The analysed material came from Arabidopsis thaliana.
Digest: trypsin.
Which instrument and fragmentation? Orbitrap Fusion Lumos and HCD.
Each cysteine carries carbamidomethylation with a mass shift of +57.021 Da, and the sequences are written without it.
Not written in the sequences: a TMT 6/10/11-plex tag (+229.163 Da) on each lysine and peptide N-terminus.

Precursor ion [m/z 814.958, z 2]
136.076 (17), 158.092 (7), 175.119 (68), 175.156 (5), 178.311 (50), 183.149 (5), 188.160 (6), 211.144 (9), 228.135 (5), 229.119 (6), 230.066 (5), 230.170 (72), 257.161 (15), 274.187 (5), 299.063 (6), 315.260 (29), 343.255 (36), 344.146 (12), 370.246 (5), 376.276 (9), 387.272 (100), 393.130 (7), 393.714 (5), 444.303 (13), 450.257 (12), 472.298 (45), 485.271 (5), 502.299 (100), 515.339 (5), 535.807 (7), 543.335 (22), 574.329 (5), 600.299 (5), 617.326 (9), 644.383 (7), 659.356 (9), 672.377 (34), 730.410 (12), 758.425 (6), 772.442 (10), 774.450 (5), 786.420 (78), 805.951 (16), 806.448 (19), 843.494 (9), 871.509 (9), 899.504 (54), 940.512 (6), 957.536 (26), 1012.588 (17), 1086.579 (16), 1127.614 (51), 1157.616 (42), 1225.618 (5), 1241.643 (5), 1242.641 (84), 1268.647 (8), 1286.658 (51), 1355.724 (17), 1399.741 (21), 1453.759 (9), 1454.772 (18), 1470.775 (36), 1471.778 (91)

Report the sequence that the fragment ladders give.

Precursor (2+) at m/z 814.958: neutral mass 1627.901 Da.

y series, C-terminal residue first, counted from water plus a proton (19.018):
y1 175.119: +156.101 = R
y2 274.187: +99.068 = V
y3 387.272: +113.085 = L/I
y4 502.299: +115.027 = D
y5 617.326: +115.027 = D
y6 730.410: +113.084 = L/I
y7 843.494: +113.084 = L/I
y8 957.536: +114.042 = N
y9 1086.579: +129.043 = E
y10 1157.616: +71.037 = A
y11 1286.658: +129.042 = E
MH+ minus the last y ion: 342.25 = L/I with the terminal +229.16

b series, reading in from the N-terminus, initial value a proton (1.007):
b1 343.255: +342.248 = L/I with the terminal +229.16
b2 472.298: +129.043 = E
b3 543.335: +71.037 = A
b4 672.377: +129.042 = E
b5 786.420: +114.043 = N
b6 899.504: +113.084 = L/I
b7 1012.588: +113.084 = L/I
b8 1127.614: +115.026 = D
b9 1242.641: +115.027 = D
b10 1355.724: +113.083 = L/I
What is left from the last b ion to MH+ less water: 255.17 = possibly R + V (order not shown)

The match is the peptide LEAENILDDLVR. Its calculated mass is 1627.898 Da. Telling L from I takes more than these masses.

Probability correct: 99%
Assigned peaks: y4 at 502.299, y3 at 387.272, b9 at 1242.641, b5 at 786.420, whole tag at 230.170, y1 at 175.119, b6 at 899.504, y11 at 1286.658, b8 at 1127.614, b2 at 472.298, y10 at 1157.616, b1 at 343.255, b4 at 672.377, a1 at 315.260, y8 at 957.536, b3 at 543.335, precursor-NH3++ at 806.448, b10 at 1355.724, b7 at 1012.588, precursor-H2O++ at 805.951, y9 at 1086.579, y2-NH3 at 257.161, a2 at 444.303, internal-LDD at 344.146, y6 at 730.410, y5 at 617.326, y7 at 843.494, a6 at 871.509, y11-H2O at 1268.647, y1-NH3 at 158.092, a4 at 644.383, a5 at 758.425, y8-NH3 at 940.512, internal-LD at 229.119, y3-NH3 at 370.246, y2 at 274.187, internal-NI at 228.135, a3 at 515.339, b9-NH3 at 1225.618, y4-NH3 at 485.271, y5-NH3 at 600.299